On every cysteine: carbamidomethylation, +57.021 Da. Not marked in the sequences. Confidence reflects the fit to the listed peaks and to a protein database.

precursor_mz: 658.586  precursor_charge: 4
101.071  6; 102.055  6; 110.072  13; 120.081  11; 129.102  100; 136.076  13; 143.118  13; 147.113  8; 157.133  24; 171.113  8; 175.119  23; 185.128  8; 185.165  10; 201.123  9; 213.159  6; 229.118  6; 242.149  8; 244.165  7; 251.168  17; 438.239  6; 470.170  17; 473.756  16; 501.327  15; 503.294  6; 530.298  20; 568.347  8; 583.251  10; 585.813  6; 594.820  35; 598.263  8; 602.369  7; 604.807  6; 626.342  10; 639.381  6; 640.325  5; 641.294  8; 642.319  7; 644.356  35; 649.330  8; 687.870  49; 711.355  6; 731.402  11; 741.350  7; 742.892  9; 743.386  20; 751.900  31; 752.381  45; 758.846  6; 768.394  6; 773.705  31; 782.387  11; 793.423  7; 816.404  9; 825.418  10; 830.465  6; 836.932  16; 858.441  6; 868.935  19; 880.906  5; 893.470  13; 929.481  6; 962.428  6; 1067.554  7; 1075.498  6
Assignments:
- 175.119: y1
- 501.327: y4
- 251.168: y4++
- 438.239: y8++
- 473.756: y9++
- 530.298: y10++
- 594.820: y11++
- 644.356: y12++
- 687.870: y13++
- 751.900: y14++
- 825.418: y15++
- 868.935: y16++
- 741.350: y20+++
- 773.705: y21+++
- 816.404: y22+++
- 185.128: b2
- 782.387: b7
- 858.441: y8-NH3
- 929.481: y9-NH3
- 585.813: y11-H2O++
- 742.892: y14-H2O++
- 743.386: y14-NH3++
- 793.423: y15-CH4SO++
- 836.932: y16-CH4SO++
- 157.133: a2
- 143.118: GI-CO internal
- 171.113: GI internal
- 201.123: LS internal
- 229.118: DL internal
- 242.149: IAG internal
- 470.170: PPCD internal
- 583.251: PPCDL internal
- 101.071: immonium Q
- 102.055: immonium E
Candidate: ALKPPCDLSM[Oxidation]QSVEIAGTTDGIRR (prob. 99%)
Theoretical neutral mass: 2630.3156 Da
Matched intensity: 59%
From protein: Long-chain-fatty-acid--CoA ligase 1 (Acsl1, P41216)
Residues: 50-73
Protein's organism: Mus musculus
Observed mass: 2630.315 Da

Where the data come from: Species sampled: Mus musculus. Sample conditions: genotype: wild type; material: heart; extract: integral membrane fraction (carbonate-extracted); time: adult. enzyme=trypsin.